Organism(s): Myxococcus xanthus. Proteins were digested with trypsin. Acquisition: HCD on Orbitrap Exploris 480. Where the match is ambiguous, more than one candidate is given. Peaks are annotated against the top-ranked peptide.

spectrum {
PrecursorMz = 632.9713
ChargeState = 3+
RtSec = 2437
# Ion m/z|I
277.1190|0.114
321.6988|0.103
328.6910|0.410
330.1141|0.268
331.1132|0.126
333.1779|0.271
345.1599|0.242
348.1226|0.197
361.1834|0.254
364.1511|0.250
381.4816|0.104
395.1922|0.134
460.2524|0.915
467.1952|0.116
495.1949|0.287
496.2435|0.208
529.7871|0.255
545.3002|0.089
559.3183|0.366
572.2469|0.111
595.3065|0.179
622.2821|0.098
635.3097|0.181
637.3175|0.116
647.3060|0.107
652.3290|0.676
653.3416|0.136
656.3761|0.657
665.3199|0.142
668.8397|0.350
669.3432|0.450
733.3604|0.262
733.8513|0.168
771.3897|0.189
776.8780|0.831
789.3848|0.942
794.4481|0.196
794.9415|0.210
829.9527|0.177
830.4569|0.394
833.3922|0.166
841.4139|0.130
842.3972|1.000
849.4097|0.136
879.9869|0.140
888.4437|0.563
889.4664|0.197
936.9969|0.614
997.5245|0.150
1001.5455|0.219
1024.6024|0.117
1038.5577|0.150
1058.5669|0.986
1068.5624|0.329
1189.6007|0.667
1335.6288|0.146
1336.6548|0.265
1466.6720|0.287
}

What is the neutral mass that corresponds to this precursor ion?
Mass (neutral) 1895.892 Da, computed as (m/z − 1.00728) × 3.

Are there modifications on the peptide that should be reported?
Nope.

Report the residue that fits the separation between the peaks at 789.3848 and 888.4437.
Observed difference: 99.0589. Matching residue: valine (V). Residue mass: 99.0684.

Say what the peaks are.
ion	m/z
y3 +DAK	333.1779
y4 +Y	496.2435
y5 +V	595.3065
y6 +G	652.3290
y7 +H	789.3848
y7^2	395.1922
y8 +V	888.4437
y9 +L	1001.5455
y10 +G	1058.5669
y10^2	529.7871
y11 +M	1189.6007
y12 +F	1336.6548
y12^2	668.8397
y13^2 +E	733.3604
y14^2 +S	776.8780
y15^2 +M	842.3972
b3 +NVM	345.1599
y6-NH3	635.3097
y7-H2O	771.3897
y15-H2O^2	833.3922
internal-EF	277.1190
internal-MSE-H2O	330.1141
internal-MSE	348.1226
internal-SEF	364.1511
y12^2 iso1	669.3432

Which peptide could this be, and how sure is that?
NVMSEFMGLVHGVYDAK
Estimated probability: 0.99
Another precursor seems to contribute: KLHLSLAFNPSHLEAVDPVVEGR [z=4] - y3 361.1834, y4 460.2524, y5 559.3183, y6 656.3761